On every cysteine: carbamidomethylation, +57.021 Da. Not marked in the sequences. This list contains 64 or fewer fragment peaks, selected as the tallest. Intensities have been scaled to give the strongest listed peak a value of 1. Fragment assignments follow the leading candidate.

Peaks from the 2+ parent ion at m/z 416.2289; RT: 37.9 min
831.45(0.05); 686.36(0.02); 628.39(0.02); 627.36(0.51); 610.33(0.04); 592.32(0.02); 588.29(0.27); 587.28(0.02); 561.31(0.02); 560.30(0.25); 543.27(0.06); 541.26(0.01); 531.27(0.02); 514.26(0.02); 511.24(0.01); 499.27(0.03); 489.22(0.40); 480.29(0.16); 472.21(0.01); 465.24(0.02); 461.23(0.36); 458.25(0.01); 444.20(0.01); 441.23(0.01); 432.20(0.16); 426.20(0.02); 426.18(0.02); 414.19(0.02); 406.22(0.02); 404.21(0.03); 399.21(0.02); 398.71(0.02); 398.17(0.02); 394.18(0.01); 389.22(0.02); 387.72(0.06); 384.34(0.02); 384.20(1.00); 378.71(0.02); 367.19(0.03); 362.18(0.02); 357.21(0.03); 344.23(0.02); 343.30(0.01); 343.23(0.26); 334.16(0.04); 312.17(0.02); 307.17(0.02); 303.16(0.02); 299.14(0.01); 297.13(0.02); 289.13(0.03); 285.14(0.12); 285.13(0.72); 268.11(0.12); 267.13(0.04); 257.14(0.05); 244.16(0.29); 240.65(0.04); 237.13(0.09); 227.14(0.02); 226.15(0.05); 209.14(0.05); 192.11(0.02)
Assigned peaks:
244.16,y_2+
343.23,y_3+
480.29,y_4+
240.65,y_4++
627.36,y_5+
387.72,y_6++
489.22,b_4+
588.29,b_5+
226.15,y_2-H2O+
227.14,y_2-NH3+
610.33,y_5-NH3+
334.16,b_3-H2O+
461.23,a_4+
560.30,a_5+
831.45,parent+
384.20,internal FHV
432.20,internal FFH
531.27,internal FFHV
Shortlist:
1. GFFHVPK [99%]
Molecular formula: C42H58N10O8; Monoisotopic mass: 830.4439 Da; Observed mass: 830.443 Da

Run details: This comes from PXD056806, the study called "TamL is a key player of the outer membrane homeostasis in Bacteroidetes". The origin of the sample is Flavobacterium johnsoniae. Sample details: medium: CYE medium. Proteins were subjected to digestion with trypsin. Data acquired on timsTOF Pro.